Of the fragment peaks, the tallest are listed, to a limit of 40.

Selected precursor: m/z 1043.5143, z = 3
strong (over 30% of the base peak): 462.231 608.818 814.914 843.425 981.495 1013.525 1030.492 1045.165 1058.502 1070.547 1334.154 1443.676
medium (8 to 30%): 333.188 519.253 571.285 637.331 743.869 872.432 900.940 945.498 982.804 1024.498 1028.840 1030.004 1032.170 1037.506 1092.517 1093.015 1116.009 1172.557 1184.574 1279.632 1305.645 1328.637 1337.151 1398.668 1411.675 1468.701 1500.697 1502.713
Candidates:
1. GELRDTILDWEDSLPD[Carbamidomethyl]RDLALADEASR | 0.20
2. GELRDTILDWEDSLPDRD[Carbamidomethyl]LALADEASR | 0.15
Assigned peaks under the best match:
y3+ 333.188
y4+ 462.231
y9+ 945.498
y11++ 608.818
y15++ 843.425
y16++ 900.940
y18++ 1058.502
y19++ 1116.009
y20++ 1172.557
y22++ 1279.632
y26+++ 1024.498
b5+ 571.285
b9+ 1013.525
b11+ 1328.637
b12+ 1443.676
b18++ 1092.517
b20++ 1184.574
b23++ 1334.154
b24++ 1398.668
y13-NH3+ 1468.701
precursor-H2O+++ 1037.506
b18++ 13C 1093.015

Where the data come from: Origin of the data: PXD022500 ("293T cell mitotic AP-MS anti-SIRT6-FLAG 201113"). Material from Homo sapiens was analysed. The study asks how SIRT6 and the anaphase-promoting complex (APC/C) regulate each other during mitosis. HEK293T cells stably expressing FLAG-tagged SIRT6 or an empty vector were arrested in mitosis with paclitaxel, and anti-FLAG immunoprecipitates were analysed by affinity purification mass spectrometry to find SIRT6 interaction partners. Conditions of this sample: strain: HEK293T; material: cells; treatment: paclitaxel (mitotic arrest); time: mitosis; medium: DMEM with 10% fetal bovine serum; extract: anti-FLAG immunoprecipitation, in-gel digest. Enzyme: trypsin. Instrument: Q Exactive HF, HCD.